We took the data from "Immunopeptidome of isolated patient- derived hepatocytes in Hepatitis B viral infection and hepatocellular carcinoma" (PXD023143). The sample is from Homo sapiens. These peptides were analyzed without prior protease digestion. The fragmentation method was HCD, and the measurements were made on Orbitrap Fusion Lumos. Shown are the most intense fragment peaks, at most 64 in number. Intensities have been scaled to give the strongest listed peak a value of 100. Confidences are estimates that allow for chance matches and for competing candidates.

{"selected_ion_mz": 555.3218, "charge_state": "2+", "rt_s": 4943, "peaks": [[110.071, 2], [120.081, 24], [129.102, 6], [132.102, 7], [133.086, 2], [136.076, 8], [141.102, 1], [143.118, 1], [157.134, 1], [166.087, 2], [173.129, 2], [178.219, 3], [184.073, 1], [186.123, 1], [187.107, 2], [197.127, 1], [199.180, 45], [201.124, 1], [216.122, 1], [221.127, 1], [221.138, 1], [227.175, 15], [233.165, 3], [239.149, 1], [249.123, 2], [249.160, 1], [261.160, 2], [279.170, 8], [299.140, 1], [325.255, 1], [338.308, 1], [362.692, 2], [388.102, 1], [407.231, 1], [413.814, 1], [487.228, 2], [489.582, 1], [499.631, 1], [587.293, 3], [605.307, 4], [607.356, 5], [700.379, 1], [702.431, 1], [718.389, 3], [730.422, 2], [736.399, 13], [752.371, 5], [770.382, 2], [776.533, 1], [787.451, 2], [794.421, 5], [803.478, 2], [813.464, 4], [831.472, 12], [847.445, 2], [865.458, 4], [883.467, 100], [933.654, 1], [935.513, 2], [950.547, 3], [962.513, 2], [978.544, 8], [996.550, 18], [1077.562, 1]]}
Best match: LLFERATFL - 99%
Mods: none | Calculated mass: 1108.6281 Da | Mass error: +0.9 ppm | Intensity explained: 77% | Bond coverage: 7 of 8 | Observed mass: 1108.629 Da
Peak assignments:
y7: 883.467
a2: 199.180
imm. F: 120.081
y8: 996.550
b2: 227.175
y6: 736.399
b7: 831.472
b8: 978.544
y2: 279.170
y1: 132.102
y5: 607.356
y7-H2O: 865.458
b7-H2O: 813.464
y6-H2O: 718.389
a8: 950.547
a7: 803.478
y2-H2O: 261.160
b6: 730.422
internal TF: 249.123
a6: 702.431
internal TF-CO: 221.127
b7-H2O 2+: 407.231